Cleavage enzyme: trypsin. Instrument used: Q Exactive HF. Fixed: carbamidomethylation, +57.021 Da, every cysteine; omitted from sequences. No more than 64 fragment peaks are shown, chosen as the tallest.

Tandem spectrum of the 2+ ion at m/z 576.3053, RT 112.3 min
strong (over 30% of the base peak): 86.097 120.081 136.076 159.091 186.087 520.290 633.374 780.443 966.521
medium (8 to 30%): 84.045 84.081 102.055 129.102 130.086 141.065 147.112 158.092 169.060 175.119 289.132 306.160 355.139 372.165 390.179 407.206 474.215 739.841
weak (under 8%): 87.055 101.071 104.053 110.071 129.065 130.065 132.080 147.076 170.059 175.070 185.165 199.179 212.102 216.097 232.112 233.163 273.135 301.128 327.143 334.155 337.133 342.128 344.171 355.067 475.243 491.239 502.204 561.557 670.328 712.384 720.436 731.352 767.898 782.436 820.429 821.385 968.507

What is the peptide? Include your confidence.
ANWFILTMR [very high]

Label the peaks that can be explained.
y1 = 175.119, y2 = 306.160, y3 = 407.206, y4 = 520.290, y5 = 633.374, y6 = 780.443, y7 = 966.521, b2 = 186.087, b3 = 372.165, y2-NH3 = 289.132, y3-NH3 = 390.179, b2-NH3 = 169.060, b3-NH3 = 355.139, b4-NH3 = 502.204, a2 = 158.092, a3 = 344.171, internal NW-CO = 273.135, internal NW = 301.128, internal WF = 334.155, Imm-L/I = 86.097, Imm-N = 87.055, Imm-M = 104.053, Imm-F = 120.081, Imm-W = 159.091

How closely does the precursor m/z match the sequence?
We calculate m/z 576.3051, so the error is +0.3 ppm.

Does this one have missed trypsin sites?
None.

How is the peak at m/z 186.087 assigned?
m/z 186.087 is due to b2, that is, the first 2 residues (AN), charge 1+.

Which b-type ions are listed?
b2 and b3.